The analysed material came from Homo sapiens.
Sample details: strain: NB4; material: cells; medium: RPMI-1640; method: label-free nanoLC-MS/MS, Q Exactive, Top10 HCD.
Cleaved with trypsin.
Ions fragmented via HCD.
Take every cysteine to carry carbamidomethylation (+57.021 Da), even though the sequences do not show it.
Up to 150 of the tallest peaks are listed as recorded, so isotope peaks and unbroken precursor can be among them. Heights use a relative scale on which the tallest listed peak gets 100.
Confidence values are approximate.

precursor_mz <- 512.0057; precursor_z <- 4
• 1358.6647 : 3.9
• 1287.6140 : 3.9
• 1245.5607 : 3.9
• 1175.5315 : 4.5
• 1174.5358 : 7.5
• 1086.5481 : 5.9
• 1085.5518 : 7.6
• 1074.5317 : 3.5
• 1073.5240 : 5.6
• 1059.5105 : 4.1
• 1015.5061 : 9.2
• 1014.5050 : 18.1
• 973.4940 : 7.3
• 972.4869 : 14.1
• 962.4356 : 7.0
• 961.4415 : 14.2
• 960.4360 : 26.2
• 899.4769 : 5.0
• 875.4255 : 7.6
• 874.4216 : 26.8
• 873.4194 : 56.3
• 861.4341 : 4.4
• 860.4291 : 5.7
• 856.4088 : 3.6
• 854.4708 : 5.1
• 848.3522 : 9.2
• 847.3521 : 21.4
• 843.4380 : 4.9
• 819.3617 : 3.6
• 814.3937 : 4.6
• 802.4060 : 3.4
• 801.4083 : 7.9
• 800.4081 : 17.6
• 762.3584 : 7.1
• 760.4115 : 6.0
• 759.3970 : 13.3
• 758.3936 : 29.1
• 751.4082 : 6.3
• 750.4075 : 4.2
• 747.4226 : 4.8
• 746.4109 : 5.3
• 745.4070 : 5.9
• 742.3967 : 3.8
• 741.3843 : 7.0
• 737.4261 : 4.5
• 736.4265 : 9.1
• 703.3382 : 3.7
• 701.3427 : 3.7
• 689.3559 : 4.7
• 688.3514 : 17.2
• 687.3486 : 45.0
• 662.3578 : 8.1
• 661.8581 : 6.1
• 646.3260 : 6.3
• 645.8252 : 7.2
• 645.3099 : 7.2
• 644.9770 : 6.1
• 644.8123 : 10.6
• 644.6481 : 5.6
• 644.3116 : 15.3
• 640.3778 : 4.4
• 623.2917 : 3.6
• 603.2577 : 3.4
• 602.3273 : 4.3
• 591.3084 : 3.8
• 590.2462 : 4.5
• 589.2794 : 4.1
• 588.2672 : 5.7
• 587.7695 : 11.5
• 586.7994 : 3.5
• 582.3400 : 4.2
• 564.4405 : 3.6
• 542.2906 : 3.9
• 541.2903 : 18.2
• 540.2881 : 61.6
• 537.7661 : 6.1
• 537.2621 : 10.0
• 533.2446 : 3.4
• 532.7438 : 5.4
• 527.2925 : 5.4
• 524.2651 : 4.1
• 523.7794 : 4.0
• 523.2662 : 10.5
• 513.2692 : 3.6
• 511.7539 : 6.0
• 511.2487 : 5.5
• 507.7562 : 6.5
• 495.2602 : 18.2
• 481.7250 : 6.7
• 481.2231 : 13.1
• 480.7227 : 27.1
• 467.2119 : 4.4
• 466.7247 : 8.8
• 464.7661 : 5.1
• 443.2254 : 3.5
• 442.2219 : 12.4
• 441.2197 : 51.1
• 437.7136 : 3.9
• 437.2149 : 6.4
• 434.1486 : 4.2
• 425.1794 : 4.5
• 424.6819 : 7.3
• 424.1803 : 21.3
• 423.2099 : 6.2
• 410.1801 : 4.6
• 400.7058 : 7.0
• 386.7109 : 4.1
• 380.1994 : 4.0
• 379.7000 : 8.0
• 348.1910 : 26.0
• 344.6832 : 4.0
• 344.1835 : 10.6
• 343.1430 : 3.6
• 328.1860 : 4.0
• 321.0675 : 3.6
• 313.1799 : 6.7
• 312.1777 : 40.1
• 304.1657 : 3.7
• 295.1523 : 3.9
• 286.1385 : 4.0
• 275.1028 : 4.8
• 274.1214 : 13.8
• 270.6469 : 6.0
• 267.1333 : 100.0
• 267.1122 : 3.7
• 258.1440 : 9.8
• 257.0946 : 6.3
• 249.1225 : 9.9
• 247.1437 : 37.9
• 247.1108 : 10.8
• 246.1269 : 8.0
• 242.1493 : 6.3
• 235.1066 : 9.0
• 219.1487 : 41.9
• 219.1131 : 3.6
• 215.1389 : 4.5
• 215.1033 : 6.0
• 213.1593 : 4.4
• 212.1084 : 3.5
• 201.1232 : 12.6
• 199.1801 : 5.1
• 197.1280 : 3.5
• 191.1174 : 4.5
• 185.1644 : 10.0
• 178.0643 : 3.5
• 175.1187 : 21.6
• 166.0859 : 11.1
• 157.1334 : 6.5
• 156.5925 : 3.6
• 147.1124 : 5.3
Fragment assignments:
- y(1), 175.1187
- y(2), 312.1777
- y(2)²⁺, 156.5925
- y(3), 441.2197
- y(4), 540.2881
- y(4)²⁺, 270.6469
- y(5)²⁺, 344.1835
- y(6), 758.3936
- y(6)²⁺, 379.7000
- y(7), 873.4194
- y(7)²⁺, 437.2149
- y(8), 972.4869
- b(2), 274.1214
- b(3), 434.1486
- b(5), 703.3382
- b(7), 960.4360
- b(7)²⁺, 480.7227
- b(8), 1073.5240
- b(8)²⁺, 537.2621
- b(9)²⁺, 586.7994
- b(10), 1287.6140
- b(10)²⁺, 644.3116
- b(11), 1358.6647
- y(2)-NH3, 295.1523
- y(3)-H2O, 423.2099
- y(3)-H2O²⁺, 212.1084
- y(4)-NH3, 523.2662
- y(12)-NH3²⁺, 741.3843
- a(2), 246.1269
- int(LV-CO), 185.1644
- int(AF-CO), 191.1174
- int(LV), 213.1593
- int(VD), 215.1033
- int(AF), 219.1131
- int(FV-CO), 219.1487
- int(FV), 247.1437
- int(VDA), 286.1385
- int(CC), 321.0675
- int(LVD), 328.1860
- int(LRQE), 527.2925
- y(2) iso1, 313.1799
- y(5)²⁺ iso1, 344.6832
- y(6)²⁺ iso1, 380.1994
- y(7)²⁺ iso1, 437.7136
- y(3) iso1, 442.2219
- y(3) iso2, 443.2254
- b(7)²⁺ iso1, 481.2231
- b(7)²⁺ iso2, 481.7250
- y(4)-NH3 iso1, 524.2651
- b(8)²⁺ iso1, 537.7661
- y(4) iso1, 541.2903
- y(4) iso2, 542.2906
- b(10)²⁺ iso1, 644.8123
- b(10)²⁺ iso2, 645.3099
- y(6) iso1, 759.3970
- y(7) iso1, 874.4216
- y(7) iso2, 875.4255
- b(7) iso1, 961.4415
- y(8) iso1, 973.4940
- b(8) iso1, 1074.5317
Top candidate: LCCLRQELVDAFVEHR, probability 0.99
Modifications: only the fixed ones
Theoretical neutral mass: 2043.9983 Da
Share of listed intensity explained: 51%
Bond coverage: 12 of 15
From protein: Clustered mitochondria protein homolog (CLUH, O75153)
Species: Homo sapiens
Precursor neutral mass: 2043.994 Da